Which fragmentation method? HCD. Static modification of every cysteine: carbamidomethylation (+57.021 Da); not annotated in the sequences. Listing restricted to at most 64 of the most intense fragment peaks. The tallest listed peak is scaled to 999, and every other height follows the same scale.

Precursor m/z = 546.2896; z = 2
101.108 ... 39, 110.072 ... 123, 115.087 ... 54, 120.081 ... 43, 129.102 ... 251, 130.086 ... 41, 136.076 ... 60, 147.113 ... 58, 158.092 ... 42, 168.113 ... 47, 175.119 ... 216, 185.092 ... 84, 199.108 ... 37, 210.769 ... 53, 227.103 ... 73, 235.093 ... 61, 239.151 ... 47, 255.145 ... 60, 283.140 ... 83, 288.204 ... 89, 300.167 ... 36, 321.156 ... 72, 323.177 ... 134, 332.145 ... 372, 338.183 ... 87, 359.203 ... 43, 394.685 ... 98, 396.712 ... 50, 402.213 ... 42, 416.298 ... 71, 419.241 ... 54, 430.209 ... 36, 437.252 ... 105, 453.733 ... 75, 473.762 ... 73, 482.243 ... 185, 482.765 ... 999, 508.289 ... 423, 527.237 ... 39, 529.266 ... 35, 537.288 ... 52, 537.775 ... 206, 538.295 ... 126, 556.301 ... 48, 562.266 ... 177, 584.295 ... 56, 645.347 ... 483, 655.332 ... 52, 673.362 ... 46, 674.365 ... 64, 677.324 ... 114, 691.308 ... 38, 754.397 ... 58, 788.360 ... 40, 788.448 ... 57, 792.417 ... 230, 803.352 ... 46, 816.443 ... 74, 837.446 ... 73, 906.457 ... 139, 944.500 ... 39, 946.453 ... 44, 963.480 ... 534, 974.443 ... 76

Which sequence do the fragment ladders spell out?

Precursor m/z 546.2896 at 2+ works out to 1090.565 Da neutral mass.

Start at 19.018 (water plus a proton) and follow the y series from the C-terminus:
y1 175.119: +156.101 = R
y2 338.183: +163.064 = Y
y3 437.252: +99.069 = V
y4 508.289: +71.037 = A
y5 645.347: +137.058 = H
y6 792.417: +147.070 = F
y7 906.457: +114.040 = N
y8 963.480: +57.023 = G
Between the last y ion and the whole peptide (MH+): 128.09 = K

The b series is read from the N-terminus and starts from a proton (1.007):
b? 300.167: +299.160 = a gap (could be L/I + W, in either order)
b? 584.295: +284.128 = a gap (could be F + H, in either order)
b? 655.332: +71.037 = A
b? 754.397: +99.065 = V
From the last b ion up to MH+ less water: 319.16 = a gap (could be R + Y, in either order)

The peptide matched here is KGNFHAVYR; its mass is calculated as 1090.567 Da.

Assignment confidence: fairly high
Peaks accounted for: 963.480 [y8], 645.347 [y5], 508.289 [y4], 792.417 [y6], 175.119 [y1], 537.775 [parent-NH3++], 482.243 [y8++], 906.457 [y7], 323.177 [y5++], 110.072 [imm H], 437.252 [y3], 338.183 [y2], 283.140 [b3-NH3], 453.733 [y7++], 321.156 [y2-NH3], 136.076 [imm Y], 754.397 [b7], 584.295 [b5], 419.241 [y3-H2O], 537.288 [parent-H2O++], 655.332 [b6], 396.712 [y6++], 556.301 [a5], 168.113 [b2-H2O], 946.453 [y8-NH3], 120.081 [imm F], 158.092 [y1-NH3], 101.108 [a1], 430.209 [b4-NH3], 300.167 [b3]